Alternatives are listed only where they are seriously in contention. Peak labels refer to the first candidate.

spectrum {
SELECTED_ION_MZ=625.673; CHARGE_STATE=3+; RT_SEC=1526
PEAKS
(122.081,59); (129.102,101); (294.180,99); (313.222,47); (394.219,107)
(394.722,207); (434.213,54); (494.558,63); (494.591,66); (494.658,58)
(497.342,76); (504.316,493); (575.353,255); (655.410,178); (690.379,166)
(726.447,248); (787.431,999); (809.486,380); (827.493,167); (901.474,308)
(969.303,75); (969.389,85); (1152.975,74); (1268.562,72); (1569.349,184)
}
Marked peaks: 294.180 -> y2 +FK, 504.316 -> y4 +PL, 575.353 -> y5 +A, 690.379 -> y6 +D, 787.431 -> y7 +P, 394.219 -> y7++, 901.474 -> y8 +N, 313.222 -> b3 +KAI, 497.342 -> b5 +LA, 655.410 -> b7 +TG, 726.447 -> b8 +A, 827.493 -> b9 +T, 129.102 -> y1-H2O, 809.486 -> b9-H2O
Candidate: KAILATGATM(+15.99)NPDAPLFK
Chance of being right: 99%
Elemental formula: C84H139N21O25S; Calculated mass: 1873.9972 Da; Share of listed intensity explained: 78%; Cleavages seen: 11 of 17; Taxon: Spironucleus salmonicida

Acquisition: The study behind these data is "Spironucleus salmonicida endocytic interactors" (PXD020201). Species: Spironucleus salmonicida. The study looks at the endocytic system of Giardia lamblia and related metamonads, including clathrin heavy chain (CHC) and light chain across lineages. For Spironucleus salmonicida, HA-tagged CHC interactors were identified by native (non-cross-linked) co-immunoprecipitation, with co-IPs from non-transgenic wild-type parasites as controls. Enzyme: trypsin. The instrument was Orbitrap Fusion Lumos.